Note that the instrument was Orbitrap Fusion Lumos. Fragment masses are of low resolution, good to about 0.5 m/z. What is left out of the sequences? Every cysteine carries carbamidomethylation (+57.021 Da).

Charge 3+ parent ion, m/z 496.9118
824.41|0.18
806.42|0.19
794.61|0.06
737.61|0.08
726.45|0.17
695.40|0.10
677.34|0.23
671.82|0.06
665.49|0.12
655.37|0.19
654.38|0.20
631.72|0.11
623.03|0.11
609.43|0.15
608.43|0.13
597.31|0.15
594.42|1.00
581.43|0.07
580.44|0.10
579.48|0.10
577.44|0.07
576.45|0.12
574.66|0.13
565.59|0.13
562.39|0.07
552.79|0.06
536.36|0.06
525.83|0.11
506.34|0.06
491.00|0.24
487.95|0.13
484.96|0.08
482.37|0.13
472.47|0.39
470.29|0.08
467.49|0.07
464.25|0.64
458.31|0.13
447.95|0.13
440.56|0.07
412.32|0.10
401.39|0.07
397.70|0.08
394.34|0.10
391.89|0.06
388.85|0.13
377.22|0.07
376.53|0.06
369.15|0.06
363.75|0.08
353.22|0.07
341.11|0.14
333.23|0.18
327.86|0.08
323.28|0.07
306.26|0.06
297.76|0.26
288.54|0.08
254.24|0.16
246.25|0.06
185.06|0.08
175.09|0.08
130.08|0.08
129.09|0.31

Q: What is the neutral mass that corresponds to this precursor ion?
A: M = (m/z − 1.00728) × 3 = 1487.714 Da.

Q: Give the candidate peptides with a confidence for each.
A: ERT[+79.9663]LDEAPRPPK (prob. 0.99)

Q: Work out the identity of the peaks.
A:
129.09,y1-18
185.06,b3-98^2
297.76,y5^2
323.28,y3-18
333.23,y6^2
341.11,y3
363.75,b6-98^2
369.15,b3-98
397.70,y7^2
464.25,precursor-98^3
482.37,b4-98
487.95,b8-18^2
491.00,precursor-18^3
525.83,b9-98^2
574.66,b10-98^2 or b9^2
576.45,y5-18
580.44,b4
594.42,y5
597.31,b5-98
623.03,b11-98^2
665.49,y6
677.34,b5-18
695.40,b5
726.45,b6-98
794.61,y7
824.41,b6

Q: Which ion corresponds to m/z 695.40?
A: That peak, m/z 695.40, is b5: the first 5 residues (ERTLD), charge 1+.